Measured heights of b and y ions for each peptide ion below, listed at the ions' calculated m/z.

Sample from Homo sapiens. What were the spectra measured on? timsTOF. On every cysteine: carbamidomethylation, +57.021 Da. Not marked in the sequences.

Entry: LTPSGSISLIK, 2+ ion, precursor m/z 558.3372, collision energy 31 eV
260.197 11 y2
373.281 11 y3
460.313 17 y4
573.397 6 y5
656.361 13 b7
660.429 5 y6
717.451 11 y7
743.393 4 b8
804.483 32 y8
901.535 100 y9
969.562 9 b10
1002.583 7 y10

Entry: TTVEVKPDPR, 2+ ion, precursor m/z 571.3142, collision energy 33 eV
272.172 100 y2
431.214 69 b4
484.251 53 y4
530.282 52 b5
612.346 38 y5
711.415 48 y6
840.457 58 y7
870.457 31 b8
939.526 30 y8

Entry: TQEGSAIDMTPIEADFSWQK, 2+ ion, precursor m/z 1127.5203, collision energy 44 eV
359.156 50 b3
503.210 77 b5
574.247 64 b6
687.331 54 b7
695.351 60 y5
802.358 32 b8
810.378 90 y6
881.415 100 y7
933.398 63 b9
1010.458 38 y8
1034.446 41 b10
1220.595 22 y10
1244.583 44 b12
1321.642 29 y11
1373.625 23 b13
1452.683 35 y12

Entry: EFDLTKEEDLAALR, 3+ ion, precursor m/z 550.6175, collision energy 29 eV
288.203 37 y2
359.240 100 y3
430.277 92 y4
522.788 65 y9++
543.361 67 y5
554.246 43 b9++
573.312 71 y10++
629.854 46 y11++
658.388 26 y6
687.367 60 y12++
760.901 34 y13++
787.431 40 y7
863.415 16 b7
916.473 30 y8
1044.568 16 y9
1107.484 22 b9
1145.616 23 y10

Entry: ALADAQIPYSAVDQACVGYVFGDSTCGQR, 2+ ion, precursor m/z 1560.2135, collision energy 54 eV
683.372 21 b7
708.309 35 y6
880.358 100 y8
1030.520 31 b10
1200.626 38 b12
1346.579 55 y12

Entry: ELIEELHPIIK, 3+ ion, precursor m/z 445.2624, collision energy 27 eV
243.134 43 b2
260.197 62 y2
304.200 52 y5++
425.263 70 y7++
470.334 40 y4
485.261 39 b4
489.785 62 y8++
546.327 100 y9++
607.393 88 y5
720.477 46 y6
849.519 53 y7
978.562 35 y8

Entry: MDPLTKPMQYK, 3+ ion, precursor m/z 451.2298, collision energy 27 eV
310.176 34 y2
333.668 79 y5++
397.715 68 y6++
438.235 37 y3
448.239 65 y7++
504.781 52 y8++
553.307 100 y9++
558.259 36 b5
569.275 27 y4
610.821 38 y10++
666.328 47 y5
783.407 37 b7
794.423 52 y6
895.471 67 y7
1008.555 25 y8

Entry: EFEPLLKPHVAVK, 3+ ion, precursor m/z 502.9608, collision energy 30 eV
246.181 17 y2
277.118 43 b2
325.703 38 y6++
389.750 16 y7++
416.287 34 y4
446.292 52 y8++
502.834 68 y9++
551.361 90 y10++
553.346 33 y5
615.882 25 y11++
631.351 32 b11++
650.398 100 y6
729.382 15 b6
778.493 32 y7
891.577 39 y8
1004.661 13 y9
1101.714 16 y10

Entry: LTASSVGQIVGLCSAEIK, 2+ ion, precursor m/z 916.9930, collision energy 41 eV
260.197 51 y2
286.176 19 b3
373.208 47 b4
389.239 33 y3
460.240 97 b5
547.309 53 y5
559.309 49 b6
616.330 64 b7
707.339 31 y6
744.389 47 b8
820.423 100 y7
857.473 54 b9
877.445 84 y8
956.541 30 b10
976.513 52 y9
1013.563 29 b11
1089.597 66 y10
1126.647 25 b12
1217.656 26 y11
1274.677 38 y12
1286.677 30 b13
1373.746 35 y13
1444.746 18 b15
1460.778 18 y14
1618.847 27 y16

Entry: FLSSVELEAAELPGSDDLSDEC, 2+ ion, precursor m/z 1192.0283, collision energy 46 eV
423.118 18 y3
510.150 24 y4
534.292 10 b5
623.234 11 y5
663.335 25 b6
738.261 10 y6
776.419 21 b7
853.288 7 y7
905.461 16 b8
940.320 13 y8
976.499 34 b9
997.341 7 y9
1047.536 23 b10
1094.394 100 y10
1176.578 85 b11
1207.478 38 y11
1289.662 18 b12
1336.521 38 y12
1407.558 6 y13
1478.595 9 y14

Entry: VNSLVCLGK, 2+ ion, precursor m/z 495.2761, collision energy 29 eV
214.119 42 b2
301.151 42 b3
317.218 46 y3
477.249 34 y4
576.317 77 y5
689.401 21 y6
776.433 100 y7
890.476 22 y8

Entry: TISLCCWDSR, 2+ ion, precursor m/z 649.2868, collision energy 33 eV
215.139 31 b2
262.151 39 y2
302.171 40 b3
377.178 70 y3
415.255 47 b4
563.257 63 y4
575.286 14 b5
723.288 72 y5
883.319 100 y6
996.403 21 y7
1036.423 31 b8
1083.435 90 y8
1196.519 22 y9

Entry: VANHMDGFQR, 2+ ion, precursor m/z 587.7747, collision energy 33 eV
303.178 23 y2
422.215 40 b4
507.267 58 y4
553.255 39 b5
622.294 80 y5
668.282 43 b6
725.304 9 b7
753.335 100 y6
872.372 16 b8
890.394 80 y7
1000.431 17 b9
1004.437 34 y8
1075.474 19 y9

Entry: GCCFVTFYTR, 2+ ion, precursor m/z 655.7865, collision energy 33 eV
378.090 87 b3
439.230 39 y3
525.158 27 b4
586.298 46 y4
624.227 31 b5
687.346 100 y5
725.275 19 b6
786.414 90 y6
933.483 18 y7
1093.514 99 y8
1136.454 29 b9